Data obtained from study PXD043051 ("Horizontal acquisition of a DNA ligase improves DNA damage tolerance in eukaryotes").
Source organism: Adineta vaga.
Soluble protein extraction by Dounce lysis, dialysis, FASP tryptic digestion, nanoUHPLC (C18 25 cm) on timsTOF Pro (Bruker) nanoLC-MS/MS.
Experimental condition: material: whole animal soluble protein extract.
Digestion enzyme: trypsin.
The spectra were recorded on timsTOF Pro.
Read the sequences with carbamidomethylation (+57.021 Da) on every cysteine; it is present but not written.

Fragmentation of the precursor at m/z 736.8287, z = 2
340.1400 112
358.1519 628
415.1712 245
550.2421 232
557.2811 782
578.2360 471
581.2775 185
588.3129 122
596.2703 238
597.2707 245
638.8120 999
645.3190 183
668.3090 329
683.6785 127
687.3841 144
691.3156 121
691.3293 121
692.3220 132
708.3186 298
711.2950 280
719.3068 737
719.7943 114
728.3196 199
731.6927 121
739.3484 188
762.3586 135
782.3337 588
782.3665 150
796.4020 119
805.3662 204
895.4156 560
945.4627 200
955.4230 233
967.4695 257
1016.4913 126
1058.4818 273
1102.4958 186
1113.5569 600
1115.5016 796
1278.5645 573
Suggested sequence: GHYGYIADEYER (confident)
Mods: none; Precursor error: +4.1 ppm
Annotation: 1115.50 (y9), 358.15 (b3), 782.33 (y6), 1278.56 (y10), 895.42 (y7), 578.24 (b5), 708.32 (y11 2+), 711.30 (y5), 1058.48 (y8), 415.17 (b4), 596.27 (y4), 550.24 (a5), 728.32 (prec-NH3 2+), 762.36 (b7), 691.32 (b6), 340.14 (b3-H2O)